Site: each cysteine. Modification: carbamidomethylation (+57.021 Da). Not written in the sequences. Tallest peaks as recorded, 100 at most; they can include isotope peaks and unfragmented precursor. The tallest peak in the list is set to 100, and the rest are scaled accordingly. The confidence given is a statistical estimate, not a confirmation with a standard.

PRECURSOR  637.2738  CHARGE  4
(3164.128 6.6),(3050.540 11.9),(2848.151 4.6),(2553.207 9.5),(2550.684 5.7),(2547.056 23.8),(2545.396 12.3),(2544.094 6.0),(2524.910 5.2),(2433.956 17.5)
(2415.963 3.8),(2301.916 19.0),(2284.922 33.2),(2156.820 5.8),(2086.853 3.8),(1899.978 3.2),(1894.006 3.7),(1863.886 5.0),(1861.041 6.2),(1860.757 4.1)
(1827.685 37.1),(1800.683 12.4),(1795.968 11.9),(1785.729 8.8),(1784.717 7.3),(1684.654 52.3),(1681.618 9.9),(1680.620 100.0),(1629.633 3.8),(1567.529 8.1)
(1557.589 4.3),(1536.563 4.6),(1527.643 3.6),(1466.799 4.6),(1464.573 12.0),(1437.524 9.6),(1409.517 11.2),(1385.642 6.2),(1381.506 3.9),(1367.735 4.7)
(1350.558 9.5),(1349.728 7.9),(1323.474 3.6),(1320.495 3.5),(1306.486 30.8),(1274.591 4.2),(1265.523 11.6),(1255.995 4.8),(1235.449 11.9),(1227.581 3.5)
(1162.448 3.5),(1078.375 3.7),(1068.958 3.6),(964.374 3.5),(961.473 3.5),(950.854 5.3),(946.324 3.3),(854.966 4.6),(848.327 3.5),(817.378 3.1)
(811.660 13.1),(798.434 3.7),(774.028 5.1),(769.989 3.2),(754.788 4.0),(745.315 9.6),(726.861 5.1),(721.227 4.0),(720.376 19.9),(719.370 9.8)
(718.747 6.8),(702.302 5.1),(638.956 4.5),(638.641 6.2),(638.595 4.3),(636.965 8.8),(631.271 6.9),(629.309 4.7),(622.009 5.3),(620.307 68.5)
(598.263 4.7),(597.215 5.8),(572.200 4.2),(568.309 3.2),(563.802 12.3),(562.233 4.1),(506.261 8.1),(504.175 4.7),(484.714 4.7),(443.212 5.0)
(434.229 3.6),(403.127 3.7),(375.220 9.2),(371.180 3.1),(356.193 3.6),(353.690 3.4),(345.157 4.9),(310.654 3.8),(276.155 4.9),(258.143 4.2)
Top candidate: IMQSSSEVGYDAMAGDFVNMVEK with a potassium ion in place of a proton (+37.956 Da) (unlocalised) (confidence 90%)
Taxon: Homo sapiens
Labelled peaks: 258.143 is y2-H2O, 276.155 is y2, 310.654 is y5++, 345.157 is internal-VNM, 375.220 is y3, 506.261 is y4, 620.307 is y5, 719.370 is y6, 745.315 is b7-H2O, 1235.449 is b11, 1306.486 is b12, 1437.524 is b13, 1464.573 is y13, 1680.620 is b16, 1681.618 is b16 isotope, 1684.654 is y15, 1827.685 is b17, 2086.853 is y19, 2156.820 is y20-NH3, 2284.922 is y21-NH3, 2301.916 is y21, 2415.963 is y22-NH3

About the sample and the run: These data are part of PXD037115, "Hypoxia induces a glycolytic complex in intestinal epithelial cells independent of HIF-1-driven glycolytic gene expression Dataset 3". The sample was prepared from Homo sapiens. Sample details: strain: Caco-2; material: cells. Proteins were digested with trypsin. Mass spectrometer used: Q Exactive. The software merged each recognised isotope cluster into one peak at charge 1.